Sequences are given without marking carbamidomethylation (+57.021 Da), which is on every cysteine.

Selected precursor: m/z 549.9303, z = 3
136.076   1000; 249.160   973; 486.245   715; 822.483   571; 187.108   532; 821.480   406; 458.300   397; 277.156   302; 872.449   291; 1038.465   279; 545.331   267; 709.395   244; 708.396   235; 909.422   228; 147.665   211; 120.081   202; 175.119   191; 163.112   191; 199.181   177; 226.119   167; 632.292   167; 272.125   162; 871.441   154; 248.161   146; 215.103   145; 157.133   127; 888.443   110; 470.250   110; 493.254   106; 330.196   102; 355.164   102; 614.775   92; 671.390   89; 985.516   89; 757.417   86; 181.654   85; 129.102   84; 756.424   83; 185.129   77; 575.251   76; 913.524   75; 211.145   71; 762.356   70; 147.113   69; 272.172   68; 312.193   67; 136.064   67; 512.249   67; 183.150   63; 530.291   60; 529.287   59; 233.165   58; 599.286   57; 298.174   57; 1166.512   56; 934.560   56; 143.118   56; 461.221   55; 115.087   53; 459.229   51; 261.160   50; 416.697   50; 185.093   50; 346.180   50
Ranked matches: {"DVGLPQEFYEHASR": "secure"}
Chemical formula: C73H106N20O24; Calculated mass: 1646.7689 Da; Intensity explained: 30%; Bond coverage: 10 of 13; Protein match: 1-deoxy-D-xylulose-5-phosphate synthase (dxs, P9WNS3); Observed mass: 1646.769 Da; Order not shown by the fragments: D1-V2, H11-S13
Ions assigned: 136.076 imm. Y; 187.108 a2; 1038.465 y8; 909.422 y7; 120.081 imm. F; 175.119 y1; 632.292 y10^2+; 272.125 b3; 215.103 b2; 470.250 y4; 355.164 internal PQE; 575.251 y9-NH3^2+; 762.356 y6; 599.286 y5; 1166.512 y9
Apparently also in the isolation window: YLLYSPLTK/2 at m/z 549.32, with 147.113 y1; 248.161 y2; 277.156 b2; 458.300 y4; 545.331 y5; 708.396 y6; 821.480 y7; 934.560 y8

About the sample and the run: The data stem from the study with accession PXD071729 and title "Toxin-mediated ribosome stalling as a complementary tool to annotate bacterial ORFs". organism=Mycobacterium tuberculosis H37Rv. Digestion of the proteins employed trypsin. Instrument: Orbitrap Eclipse.